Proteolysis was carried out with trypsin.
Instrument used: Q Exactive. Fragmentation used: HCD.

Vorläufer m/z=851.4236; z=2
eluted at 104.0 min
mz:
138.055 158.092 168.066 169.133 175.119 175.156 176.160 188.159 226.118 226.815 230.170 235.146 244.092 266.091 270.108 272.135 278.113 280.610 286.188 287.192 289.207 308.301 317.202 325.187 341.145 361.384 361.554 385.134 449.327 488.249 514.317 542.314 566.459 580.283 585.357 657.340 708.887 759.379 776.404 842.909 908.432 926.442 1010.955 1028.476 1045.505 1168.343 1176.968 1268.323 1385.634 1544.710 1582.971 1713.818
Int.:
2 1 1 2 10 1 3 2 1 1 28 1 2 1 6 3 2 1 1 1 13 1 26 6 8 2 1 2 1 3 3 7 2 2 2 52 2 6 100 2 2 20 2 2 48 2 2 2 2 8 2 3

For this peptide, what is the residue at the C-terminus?
Arginine [R].

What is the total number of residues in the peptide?
13 residues in total.

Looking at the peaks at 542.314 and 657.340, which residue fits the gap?
Between the peaks lies a gap of 115.026, matching aspartate (D), for which the residue mass is 115.027.

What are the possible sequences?
- (tmt)-SPQDPGDPVQYNR (confidence 99%)

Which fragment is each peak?
y1 = 175.12, y4 = 580.28, y6 = 776.40, y9 = 1045.51, y12 = 1385.63, b1 = 317.20, b3 = 542.31, b4 = 657.34, b7 = 926.44, y1-NH3 = 158.09, y2-NH3 = 272.14, y6-NH3 = 759.38, y9-NH3 = 1028.48, b7-H2O = 908.43, a1 = 289.21, a3 = 514.32, precursor-NH3^2+ = 842.91, internal PQ = 226.12, internal QD = 244.09, internal DPG = 270.11, internal YN = 278.11, internal PVQ = 325.19, internal PQD = 341.15, internal DPGD = 385.13, internal PVQY = 488.25, intact tag = 230.17

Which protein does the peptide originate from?
Melanophilin (MLPH, Q9BV36), residues 444 to 456.